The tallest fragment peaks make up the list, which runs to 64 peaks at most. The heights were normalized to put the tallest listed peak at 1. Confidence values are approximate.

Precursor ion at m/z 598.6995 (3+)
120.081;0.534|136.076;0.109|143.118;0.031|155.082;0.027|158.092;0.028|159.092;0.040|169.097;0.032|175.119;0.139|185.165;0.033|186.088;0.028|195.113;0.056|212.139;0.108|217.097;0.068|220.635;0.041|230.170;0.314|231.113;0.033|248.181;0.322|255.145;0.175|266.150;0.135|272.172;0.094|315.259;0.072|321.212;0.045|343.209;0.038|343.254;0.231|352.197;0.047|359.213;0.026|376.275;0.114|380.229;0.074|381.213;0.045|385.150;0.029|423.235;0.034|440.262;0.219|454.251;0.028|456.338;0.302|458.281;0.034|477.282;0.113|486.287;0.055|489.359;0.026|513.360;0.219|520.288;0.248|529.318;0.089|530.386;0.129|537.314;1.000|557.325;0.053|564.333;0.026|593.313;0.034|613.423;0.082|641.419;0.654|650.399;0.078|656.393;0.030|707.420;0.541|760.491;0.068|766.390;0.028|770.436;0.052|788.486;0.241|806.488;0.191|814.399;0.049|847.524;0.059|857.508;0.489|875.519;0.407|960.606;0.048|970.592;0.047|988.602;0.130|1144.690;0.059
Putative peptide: [TMT6plex]-LLGQFSLVGIPPAPR
Confidence: 0.50
Runners-up: [TMT6plex]-ILGQFSLVGIPPAPR - 0.50
Mass alone cannot separate the I and L versions.
Precursor neutral mass: 1793.077 Da
Peak annotations for the leading candidate: 537.314 (y5) | 641.419 (b4) | 707.420 (y7) | 120.081 (immonium F) | 857.508 (b6-H2O) | 875.519 (b6) | 230.170 (intact tag) | 456.338 (b2) | 520.288 (y5-NH3) | 788.486 (b5) | 343.254 (b1) | 440.262 (y4) | 513.360 (b3) | 806.488 (y8) | 255.145 (y2-NH3) | 175.119 (y1) | 266.150 (PPA internal) | 988.602 (b7) | 272.172 (y2) | 613.423 (a4) | 650.399 (y6) | 315.259 (a1) | 760.491 (a5) | 847.524 (a6) | 1144.690 (b9) | 195.113 (PP internal) | 960.606 (a7) | 970.592 (b7-H2O) | 220.635 (y4 2+) | 343.209 (y3) | 423.235 (y4-NH3) | 169.097 (PA internal) | 186.088 (GQ internal) | 158.092 (y1-NH3)

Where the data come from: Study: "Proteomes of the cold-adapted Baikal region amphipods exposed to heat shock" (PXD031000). Experimental condition: organism: Eulimnogammarus cyaneus; material: whole body; mixed conditions: heat shock (24.6 °C, 24 h), control 6 °C before and after exposition, pooled reference. The digestion used trypsin. These spectra were measured on Q Exactive. Fragment peaks have been charge-reduced to 1+ wherever their charge could be determined.